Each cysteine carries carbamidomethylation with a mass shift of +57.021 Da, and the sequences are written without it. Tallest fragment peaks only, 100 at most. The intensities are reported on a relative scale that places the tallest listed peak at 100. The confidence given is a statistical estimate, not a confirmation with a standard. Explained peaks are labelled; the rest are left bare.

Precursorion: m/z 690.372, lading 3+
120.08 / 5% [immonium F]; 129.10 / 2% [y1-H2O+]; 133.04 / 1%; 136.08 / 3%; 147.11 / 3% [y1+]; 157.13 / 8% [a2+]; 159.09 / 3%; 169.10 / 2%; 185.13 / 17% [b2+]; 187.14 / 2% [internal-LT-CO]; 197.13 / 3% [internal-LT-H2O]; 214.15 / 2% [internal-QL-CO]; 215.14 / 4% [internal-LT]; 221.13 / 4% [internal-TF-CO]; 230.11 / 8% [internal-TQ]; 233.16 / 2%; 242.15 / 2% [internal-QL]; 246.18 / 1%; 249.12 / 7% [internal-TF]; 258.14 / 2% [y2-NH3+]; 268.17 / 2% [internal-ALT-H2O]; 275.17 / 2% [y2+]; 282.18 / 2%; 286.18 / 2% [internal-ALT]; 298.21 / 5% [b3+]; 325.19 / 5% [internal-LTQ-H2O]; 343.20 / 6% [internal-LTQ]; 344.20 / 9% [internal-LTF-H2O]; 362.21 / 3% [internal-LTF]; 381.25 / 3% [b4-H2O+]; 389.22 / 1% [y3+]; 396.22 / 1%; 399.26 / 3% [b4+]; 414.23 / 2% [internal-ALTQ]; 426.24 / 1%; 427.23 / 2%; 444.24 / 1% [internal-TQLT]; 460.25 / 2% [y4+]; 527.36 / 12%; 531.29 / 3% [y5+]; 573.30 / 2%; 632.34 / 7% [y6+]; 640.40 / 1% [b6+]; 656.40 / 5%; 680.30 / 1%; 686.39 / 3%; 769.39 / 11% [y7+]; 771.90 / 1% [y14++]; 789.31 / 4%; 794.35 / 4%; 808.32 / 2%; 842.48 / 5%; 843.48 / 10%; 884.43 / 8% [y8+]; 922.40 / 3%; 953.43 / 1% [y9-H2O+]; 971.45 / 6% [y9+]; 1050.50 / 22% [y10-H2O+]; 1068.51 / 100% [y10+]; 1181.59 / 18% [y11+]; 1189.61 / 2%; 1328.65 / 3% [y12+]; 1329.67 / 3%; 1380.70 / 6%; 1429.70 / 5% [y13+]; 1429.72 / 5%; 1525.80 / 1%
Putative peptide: IALTQLTFLPSN(deam)HTAANQK - 99%
Mods: deamidation on N12
Calculated monoisotopic mass: 2068.0953 Da
Explained intensity: 78%
Bonds covered: 17 of 18
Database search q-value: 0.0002
Taxon: Trichoplusia ni
Neutral mass: 2068.094 Da

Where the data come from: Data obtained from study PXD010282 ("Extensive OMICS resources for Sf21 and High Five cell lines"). Organisms in this study: Spodoptera frugiperda and Trichoplusia ni. Sample conditions: strain: High Five; material: cells; extract: tryptic peptides, high pH reversed-phase prefractionated; method: MaxQuant Andromeda peak list, HCD FTMS. Digestion enzyme: trypsin. The peak lists were processed by MaxQuant, which moves fragments of known charge to their 1+ m/z.